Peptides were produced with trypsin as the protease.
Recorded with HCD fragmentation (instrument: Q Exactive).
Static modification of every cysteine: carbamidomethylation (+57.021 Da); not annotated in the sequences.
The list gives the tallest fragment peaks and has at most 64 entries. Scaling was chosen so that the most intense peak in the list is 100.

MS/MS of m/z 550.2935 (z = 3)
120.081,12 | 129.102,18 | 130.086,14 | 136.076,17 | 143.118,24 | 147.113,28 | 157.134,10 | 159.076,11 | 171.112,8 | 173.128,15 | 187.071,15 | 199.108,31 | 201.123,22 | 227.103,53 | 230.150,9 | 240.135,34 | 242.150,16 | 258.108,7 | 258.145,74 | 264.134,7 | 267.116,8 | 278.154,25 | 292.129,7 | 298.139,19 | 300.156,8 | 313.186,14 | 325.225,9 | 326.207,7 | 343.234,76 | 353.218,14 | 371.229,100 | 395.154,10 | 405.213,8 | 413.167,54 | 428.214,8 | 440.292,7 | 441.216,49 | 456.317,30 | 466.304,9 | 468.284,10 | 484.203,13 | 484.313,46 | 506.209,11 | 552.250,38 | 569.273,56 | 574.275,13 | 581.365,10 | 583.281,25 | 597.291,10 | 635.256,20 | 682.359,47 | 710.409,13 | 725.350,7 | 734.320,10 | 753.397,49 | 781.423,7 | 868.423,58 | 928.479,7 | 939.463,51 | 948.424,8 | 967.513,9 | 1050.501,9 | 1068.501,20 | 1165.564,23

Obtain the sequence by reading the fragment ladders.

Precursor: m/z 550.2935; charge: 3+; neutral mass: 1647.859 Da.

From the C-terminus, the y series, with water plus one proton (19.018) as its origin:
y1 147.113: +128.095 = K
y2 278.154: +131.041 = M
y3 441.216: +163.062 = Y
y4 569.273: +128.057 = Q
y5 682.359: +113.086 = L/I
y6 753.397: +71.038 = A
y7 868.423: +115.026 = D
y8 939.463: +71.040 = A
y9 1068.501: +129.038 = E
y10 1165.564: +97.063 = P
Delta mass, final y ion to intact peptide (MH+): 483.30 = a gap of unknown composition

b-ion series, N-terminus onward, starting at 1.007 (a proton):
b2 201.123: +200.116 = a gap (could be L/I + S, or T + V, in either order)
b3 258.145: +57.022 = G
b4 371.229: +113.084 = L/I
b5 484.313: +113.084 = L/I
b6 581.365: +97.052 = P
b7 710.409: +129.044 = E
b? 967.513: +257.104 = a gap (could be A + W, or E + Q, in either order)

So far the sequence reads (200.116 Da)GLLPEADALQYMK, with masses in place of the unread parts. Mass does not tell L from I, so L stands for either.

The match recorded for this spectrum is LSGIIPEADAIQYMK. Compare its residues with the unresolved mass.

The gap of 200.116 is LS, calculated 200.116.
Its calculated mass is 1647.854 Da, and the precursor gives 1647.859.

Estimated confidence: 0.99
What each peak is: 371.229 = b4, 343.234 = a4, 258.145 = b3, 868.423 = y7, 569.273 = y4, 413.167 = int. PEAD, 227.103 = int. PE, 939.463 = y8, 441.216 = y3, 753.397 = y6, 682.359 = y5, 484.313 = b5, 552.250 = y4-NH3, 240.135 = b3-H2O, 199.108 = int. PE-CO, 456.317 = a5, 147.113 = y1, 278.154 = y2, 583.281 = y10^2, 143.118 = int. GI-CO, 1165.564 = y10, 201.123 = b2, 1068.501 = y9, 298.139 = int. PEA, 129.102 = y1-H2O, 136.076 = imm(Y), 242.150 = int. IQ, 173.128 = a2, 187.071 = int. AD, 313.186 = int. AIQ, 130.086 = y1-NH3, 353.218 = b4-H2O, 484.203 = int. PEADA, 574.275 = y10-H2O^2, 710.409 = b7, 159.076 = int. AD-CO, 597.291 = int. PEADAI, 581.365 = b6, 1050.501 = y9-H2O, 230.150 = a3, 466.304 = b5-H2O, 967.513 = b10, 428.214 = int. DAIQ, 300.156 = int. DAI, 405.213 = int. IQY, 171.112 = int. GI, 264.134 = int. QY-CO, 258.108 = int. ADA, 292.129 = int. QY